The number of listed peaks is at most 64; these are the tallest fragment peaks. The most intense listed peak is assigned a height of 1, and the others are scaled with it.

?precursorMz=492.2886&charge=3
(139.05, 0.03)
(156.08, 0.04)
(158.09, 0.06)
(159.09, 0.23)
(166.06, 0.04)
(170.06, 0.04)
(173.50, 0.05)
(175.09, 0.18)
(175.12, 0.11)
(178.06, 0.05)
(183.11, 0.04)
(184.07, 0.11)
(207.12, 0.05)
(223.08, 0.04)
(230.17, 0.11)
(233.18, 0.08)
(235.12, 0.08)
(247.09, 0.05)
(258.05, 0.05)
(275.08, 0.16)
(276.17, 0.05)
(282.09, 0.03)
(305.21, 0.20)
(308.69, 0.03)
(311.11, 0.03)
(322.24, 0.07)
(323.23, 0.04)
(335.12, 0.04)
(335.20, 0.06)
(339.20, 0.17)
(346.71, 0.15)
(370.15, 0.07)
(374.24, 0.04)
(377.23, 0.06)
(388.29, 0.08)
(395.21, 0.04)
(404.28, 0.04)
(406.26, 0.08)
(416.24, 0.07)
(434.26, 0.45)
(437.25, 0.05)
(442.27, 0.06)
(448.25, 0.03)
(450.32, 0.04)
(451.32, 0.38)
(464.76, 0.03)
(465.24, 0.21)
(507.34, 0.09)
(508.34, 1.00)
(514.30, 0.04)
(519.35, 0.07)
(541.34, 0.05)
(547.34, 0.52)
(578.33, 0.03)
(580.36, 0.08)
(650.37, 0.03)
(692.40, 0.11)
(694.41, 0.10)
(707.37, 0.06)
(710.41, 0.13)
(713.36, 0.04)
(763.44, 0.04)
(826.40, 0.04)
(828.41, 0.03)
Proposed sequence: [TMTpro]-EIPHNEK[TMTpro] - likely; else [TMTpro]-ELPHNEK[TMTpro] - long shot
I/L variants: identical fragment masses.
Observed mass: 1473.844 Da
Peak assignments (best match):
- intact tag, 305.21
- a1, 406.26
- y4++, 416.24
- b1, 434.26
- b5++, 448.25
- y1, 451.32
- y5++, 464.76
- a2, 519.35
- b2, 547.34
- y2, 580.36
- y3, 694.41
- b4-H2O, 763.44

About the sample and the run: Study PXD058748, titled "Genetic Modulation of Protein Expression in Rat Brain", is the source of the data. The sample analysed here came from Rattus norvegicus. The sample: material: whole brain. Enzyme used for proteolysis: trypsin. The mass spectrometer used was Orbitrap Fusion, with HCD as the fragmentation method.